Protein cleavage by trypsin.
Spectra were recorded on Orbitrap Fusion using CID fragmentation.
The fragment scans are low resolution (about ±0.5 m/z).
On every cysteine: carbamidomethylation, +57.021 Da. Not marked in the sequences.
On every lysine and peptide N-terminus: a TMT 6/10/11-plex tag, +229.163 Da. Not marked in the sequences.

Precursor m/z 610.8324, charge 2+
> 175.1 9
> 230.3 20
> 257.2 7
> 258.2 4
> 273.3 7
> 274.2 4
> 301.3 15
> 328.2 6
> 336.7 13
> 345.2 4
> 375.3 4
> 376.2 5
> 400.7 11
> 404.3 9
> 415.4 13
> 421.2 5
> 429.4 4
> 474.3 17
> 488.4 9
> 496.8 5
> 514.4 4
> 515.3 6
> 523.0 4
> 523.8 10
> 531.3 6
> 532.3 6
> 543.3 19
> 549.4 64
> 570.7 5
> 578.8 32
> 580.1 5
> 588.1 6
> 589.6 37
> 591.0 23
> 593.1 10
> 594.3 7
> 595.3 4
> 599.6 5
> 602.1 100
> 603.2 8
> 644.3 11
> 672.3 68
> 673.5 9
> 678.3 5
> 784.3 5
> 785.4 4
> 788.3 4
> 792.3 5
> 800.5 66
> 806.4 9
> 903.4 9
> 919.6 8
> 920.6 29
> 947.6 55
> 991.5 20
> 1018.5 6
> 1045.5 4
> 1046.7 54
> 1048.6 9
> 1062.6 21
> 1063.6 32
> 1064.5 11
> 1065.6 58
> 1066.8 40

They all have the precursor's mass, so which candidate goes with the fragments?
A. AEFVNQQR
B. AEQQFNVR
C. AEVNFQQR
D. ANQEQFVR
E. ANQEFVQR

D fits best. How many b and y ions match? 6 for A, 6 for B, 5 for C, 14 for D and 10 for E.

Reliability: confident
Fragment matches: 175.1 -> y1, 274.2 -> y2, 421.2 -> y3, 549.4 -> y4, 806.4 -> y6, 920.6 -> y7, 301.3 -> b1, 415.4 -> b2, 543.3 -> b3, 800.5 -> b5, 947.6 -> b6, 1046.7 -> b7, 257.2 -> y2-NH3, 532.3 -> y4-NH3, 903.4 -> y7-NH3, 273.3 -> a1, 919.6 -> a6, 602.1 -> p-H2O++